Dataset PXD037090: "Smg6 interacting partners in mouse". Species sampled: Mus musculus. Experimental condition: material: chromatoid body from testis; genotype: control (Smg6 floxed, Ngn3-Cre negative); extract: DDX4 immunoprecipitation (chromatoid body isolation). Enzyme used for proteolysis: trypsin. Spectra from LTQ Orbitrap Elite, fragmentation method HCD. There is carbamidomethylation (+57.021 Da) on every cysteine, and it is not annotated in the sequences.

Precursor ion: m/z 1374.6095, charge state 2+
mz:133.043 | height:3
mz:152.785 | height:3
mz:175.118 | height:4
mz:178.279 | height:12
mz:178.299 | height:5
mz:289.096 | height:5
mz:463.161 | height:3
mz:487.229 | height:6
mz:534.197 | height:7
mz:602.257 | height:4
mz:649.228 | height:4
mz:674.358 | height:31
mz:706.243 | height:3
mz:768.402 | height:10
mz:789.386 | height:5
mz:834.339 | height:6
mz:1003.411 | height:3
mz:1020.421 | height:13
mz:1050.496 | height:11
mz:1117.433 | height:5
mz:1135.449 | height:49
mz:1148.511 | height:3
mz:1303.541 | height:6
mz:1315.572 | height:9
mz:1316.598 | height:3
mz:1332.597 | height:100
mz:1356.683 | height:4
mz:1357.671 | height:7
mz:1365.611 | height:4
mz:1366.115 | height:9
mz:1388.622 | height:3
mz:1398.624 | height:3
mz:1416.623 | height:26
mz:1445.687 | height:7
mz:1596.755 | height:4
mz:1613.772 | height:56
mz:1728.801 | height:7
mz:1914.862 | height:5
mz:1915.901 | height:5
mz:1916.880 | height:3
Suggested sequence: SSCQADGKWDPAIPSCQADSGLQNR (confidence 99%)
Chemical formula: C111H174N36O42S2
Precursor mass error: +0.6 ppm
Backbone bonds with an ion: 13 of 24
Measured neutral mass: 2747.204 Da
Order taken from the database: S1-Q4, P11-A12, P14-S15, C16-A18, S20-N24
Assigned peaks: 133.043: imm. C(cam) | 175.118: y1 | 289.096: internal CQ | 463.161: b4 | 487.229: internal DGKW | 534.197: b5 | 649.228: b6 | 674.358: y6 | 706.243: b7 | 789.386: y7 | 834.339: b8 | 1020.421: b9 | 1050.496: y19^2 | 1117.433: b10-H2O | 1135.449: b10 | 1148.511: y10 | 1303.541: b12 | 1315.572: y12-NH3 | 1332.597: y12 | 1365.611: parent-H2O^2 | 1366.115: parent-H2O^2 M+1 | 1388.622: a13 | 1398.624: b13-H2O | 1416.623: b13 | 1445.687: y13 | 1596.755: y15-NH3 | 1613.772: y15 | 1728.801: y16 | 1914.862: y17